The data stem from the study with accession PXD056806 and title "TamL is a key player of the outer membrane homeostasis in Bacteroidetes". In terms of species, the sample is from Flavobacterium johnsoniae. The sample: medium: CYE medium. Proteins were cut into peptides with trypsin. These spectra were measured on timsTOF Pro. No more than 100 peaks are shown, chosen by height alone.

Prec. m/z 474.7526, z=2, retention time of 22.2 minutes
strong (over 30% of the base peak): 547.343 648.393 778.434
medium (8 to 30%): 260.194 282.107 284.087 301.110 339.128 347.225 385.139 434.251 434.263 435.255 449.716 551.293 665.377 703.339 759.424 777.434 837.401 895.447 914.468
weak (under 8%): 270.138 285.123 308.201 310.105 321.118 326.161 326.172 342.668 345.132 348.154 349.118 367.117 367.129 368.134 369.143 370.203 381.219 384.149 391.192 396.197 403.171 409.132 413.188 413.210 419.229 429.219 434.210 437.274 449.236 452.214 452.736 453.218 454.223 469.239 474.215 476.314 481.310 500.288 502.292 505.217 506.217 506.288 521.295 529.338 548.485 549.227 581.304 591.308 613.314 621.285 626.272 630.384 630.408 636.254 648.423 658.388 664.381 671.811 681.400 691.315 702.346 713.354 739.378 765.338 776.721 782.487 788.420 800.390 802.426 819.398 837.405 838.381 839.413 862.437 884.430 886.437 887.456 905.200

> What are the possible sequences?
GNETLSSLK
Estimated probability: 99%

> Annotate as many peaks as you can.
y2 = 260.194, y3 = 347.225, y4 = 434.263, y5 = 547.343, y6 = 648.393, y7 = 777.434, b3 = 301.110, y5-H2O = 529.338, y6-H2O = 630.384, y7-H2O = 759.424, b3-NH3 = 284.087, b4-H2O = 384.149, b4-NH3 = 385.139